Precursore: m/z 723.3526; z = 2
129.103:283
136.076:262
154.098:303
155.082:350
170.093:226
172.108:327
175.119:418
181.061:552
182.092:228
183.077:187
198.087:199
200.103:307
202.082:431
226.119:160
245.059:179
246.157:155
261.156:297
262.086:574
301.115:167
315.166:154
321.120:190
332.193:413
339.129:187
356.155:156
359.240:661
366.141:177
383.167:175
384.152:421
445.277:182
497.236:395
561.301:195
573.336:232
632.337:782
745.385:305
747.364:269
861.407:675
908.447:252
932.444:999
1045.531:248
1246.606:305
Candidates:
1. QASNLANDASDIAR | 0.99
Mods: none | Chemical formula: C57H96N20O24 | Intensity explained: 58% | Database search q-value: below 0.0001 | Stretches of unproven order: Q1-A2, S3-N4, S10-D11
Ion assignments: 175.119 is y1 | 246.157 is y2 | 359.240 is y3 | 561.301 is y5 | 632.337 is y6 | 747.364 is y7 | 861.407 is y8 | 932.444 is y9 | 1045.531 is y10 | 1246.606 is y12 | 200.103 is b2 | 182.092 is b2-H2O | 183.077 is b2-NH3 | 383.167 is b4-H2O | 384.152 is b4-NH3 | 497.236 is b5-NH3 | 172.108 is a2 | 202.082 is internal-SN | 301.115 is internal-AND | 315.166 is internal-SNL
Likely co-fragmented peptide: NM(+15.99)NYYGDGAIANK, 2+, precursor 723.82. Ions: 261.156 is y2 | 262.086 is b2 | 332.193 is y3 | 445.277 is y4 | 573.336 is y6 | 745.385 is y8 | 908.447 is y9

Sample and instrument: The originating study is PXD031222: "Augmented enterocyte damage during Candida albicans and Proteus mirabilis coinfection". Species listed for the study: Candida albicans and Proteus mirabilis HI4320. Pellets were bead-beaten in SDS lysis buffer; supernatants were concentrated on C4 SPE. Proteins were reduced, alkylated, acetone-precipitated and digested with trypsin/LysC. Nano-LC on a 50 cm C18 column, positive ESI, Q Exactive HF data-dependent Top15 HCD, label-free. Proteins were proteolysed with trypsin. The experiment used Q Exactive HF as its mass spectrometer.